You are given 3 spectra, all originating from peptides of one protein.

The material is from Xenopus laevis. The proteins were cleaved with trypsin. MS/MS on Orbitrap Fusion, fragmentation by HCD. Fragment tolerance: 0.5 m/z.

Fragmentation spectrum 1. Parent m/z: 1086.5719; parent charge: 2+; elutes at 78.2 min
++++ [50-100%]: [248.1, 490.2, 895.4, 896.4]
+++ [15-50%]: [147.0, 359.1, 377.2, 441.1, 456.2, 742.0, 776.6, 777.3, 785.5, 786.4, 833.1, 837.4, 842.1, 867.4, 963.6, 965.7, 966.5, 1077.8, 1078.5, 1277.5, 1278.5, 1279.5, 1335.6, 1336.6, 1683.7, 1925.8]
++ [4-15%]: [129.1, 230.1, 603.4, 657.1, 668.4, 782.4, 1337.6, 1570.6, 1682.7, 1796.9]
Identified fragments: y1-H2O 129.1, y1 147.0, y2-H2O 230.1, y2 248.1, y3-H2O 359.1, y3 377.2, b4 456.2, y4 490.2, y5 603.4, b13^2 668.4, b14^2 742.0, b8 782.4, b15^2 785.5, y7 837.4, b16^2 842.1, a9 867.4, b9 895.4, b9+i 896.4, y18^2 965.7, p-H2O^2 1077.8, p-NH3^2 1078.5, y11 1277.5, y11+i 1278.5, b13 1335.6, b13+i 1336.6, b16 1682.7, b16+i 1683.7
Candidate: IEGRPGATLPPMDFSILETK
How sure: very high
Alternatives: none found

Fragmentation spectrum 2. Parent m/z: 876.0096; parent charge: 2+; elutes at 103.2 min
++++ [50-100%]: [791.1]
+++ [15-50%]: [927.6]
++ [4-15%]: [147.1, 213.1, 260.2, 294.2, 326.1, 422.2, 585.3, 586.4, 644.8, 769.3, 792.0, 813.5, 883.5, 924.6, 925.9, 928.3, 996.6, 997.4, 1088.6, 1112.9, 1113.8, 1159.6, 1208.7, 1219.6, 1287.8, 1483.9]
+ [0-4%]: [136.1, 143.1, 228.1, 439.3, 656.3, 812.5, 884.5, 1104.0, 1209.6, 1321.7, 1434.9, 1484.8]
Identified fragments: Imm-Y 136.1, a2 143.1, y1 147.1, y2 260.2, y5 585.3, y5+i 586.4, y14^2 791.1, y7 812.5, y9 1088.6, y10 1159.6, y11 1287.8, y13 1483.9, y13+i 1484.8
Candidate: GLPPVQAYLNIPDIIK
How sure: very high
Alternatives: none found

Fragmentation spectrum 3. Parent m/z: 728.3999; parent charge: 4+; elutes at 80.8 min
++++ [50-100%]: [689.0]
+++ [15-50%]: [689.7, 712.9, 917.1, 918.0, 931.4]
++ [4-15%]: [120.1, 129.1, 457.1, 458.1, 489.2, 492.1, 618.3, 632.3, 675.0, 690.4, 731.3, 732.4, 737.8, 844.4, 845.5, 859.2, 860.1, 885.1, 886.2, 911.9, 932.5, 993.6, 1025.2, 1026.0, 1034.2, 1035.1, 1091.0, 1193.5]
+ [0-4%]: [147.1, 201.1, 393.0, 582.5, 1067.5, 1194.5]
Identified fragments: Imm-F 120.1, y1-H2O 129.1, y1 147.1, a2 201.1, y4 489.2, y5 618.3, b12^2 632.3, b13^2 689.0, b19^3 689.7, y6 731.3, y6+i 732.4, b14^2 737.8, y7 844.4, b16^2 859.2, b17^2 917.1, y8 931.4, y8+i 932.5, b19^2 1034.2, y10 1193.5, y10+i 1194.5
Candidate: DLPRIEGRPGATLPPM(+15.99)DFSILETKLK
How sure: very high
Alternatives: none found

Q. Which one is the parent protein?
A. Pyruvate carboxylase (LOC108715122, A0A1L8GCZ4).

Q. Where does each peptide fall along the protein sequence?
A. GLPPVQAYLNIPDIIK (89-104), DLPRIEGRPGATLPPMDFSILETKLK (970-995), IEGRPGATLPPMDFSILETK (974-993).

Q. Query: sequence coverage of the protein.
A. The coverage comes to 42 of 1177 residues, or 4%.